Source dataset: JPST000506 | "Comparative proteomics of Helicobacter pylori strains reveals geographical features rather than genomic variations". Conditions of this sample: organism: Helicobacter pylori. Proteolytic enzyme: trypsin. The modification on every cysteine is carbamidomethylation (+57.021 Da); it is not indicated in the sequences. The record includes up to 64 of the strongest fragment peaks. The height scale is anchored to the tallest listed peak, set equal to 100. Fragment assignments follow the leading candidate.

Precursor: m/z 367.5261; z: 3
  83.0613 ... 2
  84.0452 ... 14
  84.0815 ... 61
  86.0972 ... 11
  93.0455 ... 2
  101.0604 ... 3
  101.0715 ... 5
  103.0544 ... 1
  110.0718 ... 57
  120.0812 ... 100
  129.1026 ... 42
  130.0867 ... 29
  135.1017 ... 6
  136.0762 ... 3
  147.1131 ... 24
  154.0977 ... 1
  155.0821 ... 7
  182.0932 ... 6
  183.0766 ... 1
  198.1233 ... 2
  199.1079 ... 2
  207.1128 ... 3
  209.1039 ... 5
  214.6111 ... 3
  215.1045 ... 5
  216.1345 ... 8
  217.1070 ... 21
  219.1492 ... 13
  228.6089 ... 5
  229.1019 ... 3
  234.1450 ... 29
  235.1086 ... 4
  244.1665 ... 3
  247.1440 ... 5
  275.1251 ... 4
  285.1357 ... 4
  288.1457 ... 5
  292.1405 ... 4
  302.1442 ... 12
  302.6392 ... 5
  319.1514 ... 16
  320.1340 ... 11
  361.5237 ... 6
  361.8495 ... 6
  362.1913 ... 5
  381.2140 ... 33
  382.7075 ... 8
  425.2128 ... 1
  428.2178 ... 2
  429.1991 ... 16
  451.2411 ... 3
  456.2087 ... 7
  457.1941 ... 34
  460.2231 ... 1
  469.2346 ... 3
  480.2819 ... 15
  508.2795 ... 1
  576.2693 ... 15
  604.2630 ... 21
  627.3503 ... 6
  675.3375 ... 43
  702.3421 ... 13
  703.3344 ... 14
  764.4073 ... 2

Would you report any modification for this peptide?
None to report.

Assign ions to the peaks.
Q-NH3 immonium 84.0452; K-NH3 immonium 84.0815; a(1) 101.0715; H immonium 110.0718; F immonium 120.0812; y(1)-H2O 129.1026; y(1)-NH3 130.0867; y(1) 147.1131; b(2)-H2O 182.0932; b(2)-NH3 183.0766; internal FS-CO 207.1128; internal AH 209.1039; y(2)-H2O 216.1345; internal FV-CO 219.1492; b(4)-H2O++ 228.6089; b(4)-NH3++ 229.1019; y(2) 234.1450; internal FS 235.1086; internal FV 247.1440; internal HH 275.1251; internal HF 285.1357; b(5)-H2O++ 302.1442; b(3)-H2O 319.1514; b(3)-NH3 320.1340; parent-H2O+++ 361.5237; parent-NH3+++ 361.8495; y(3) 381.2140; y(6)++ 382.7075; b(7)-H2O++ 425.2128; y(7)++ 451.2411; b(4)-H2O 456.2087; b(4)-NH3 457.1941; y(4) 480.2819; b(5)-NH3 604.2630; y(5) 627.3503; b(6)-H2O 702.3421; b(6)-NH3 703.3344; y(6) 764.4073

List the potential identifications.
QAHHFVFSK (99%)

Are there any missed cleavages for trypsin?
Zero missed sites.

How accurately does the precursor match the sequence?
Calculated m/z 367.5260 implies an error of +0.1 ppm.